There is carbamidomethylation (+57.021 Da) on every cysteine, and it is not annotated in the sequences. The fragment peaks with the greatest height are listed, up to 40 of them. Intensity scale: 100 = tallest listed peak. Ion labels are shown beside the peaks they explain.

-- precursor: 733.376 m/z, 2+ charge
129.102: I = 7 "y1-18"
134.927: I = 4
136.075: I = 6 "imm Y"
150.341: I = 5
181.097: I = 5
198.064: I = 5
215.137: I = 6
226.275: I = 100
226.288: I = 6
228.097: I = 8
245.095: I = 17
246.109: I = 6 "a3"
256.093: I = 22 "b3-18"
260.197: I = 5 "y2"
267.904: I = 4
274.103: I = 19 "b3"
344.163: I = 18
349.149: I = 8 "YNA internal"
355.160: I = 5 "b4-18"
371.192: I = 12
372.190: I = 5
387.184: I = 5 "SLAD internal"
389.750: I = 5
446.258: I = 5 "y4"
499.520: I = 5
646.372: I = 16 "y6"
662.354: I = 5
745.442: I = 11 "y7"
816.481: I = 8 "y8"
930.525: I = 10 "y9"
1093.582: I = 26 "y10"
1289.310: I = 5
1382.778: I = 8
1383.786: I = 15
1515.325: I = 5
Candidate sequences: {"DGTVYNAVSLADLK": "high, 90%"}
Mods: none
Formula: C64H104N16O23
Calculated monoisotopic mass: 1464.7460 Da
Backbone bonds with an ion: 8 of 13
Precursor neutral mass: 1464.737 Da

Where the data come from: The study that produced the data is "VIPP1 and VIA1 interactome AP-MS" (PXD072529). The study covers Synechocystis sp. PCC 6803 and Chlamydomonas reinhardtii. Enzyme used for proteolysis: trypsin. Ions fragmented via HCD.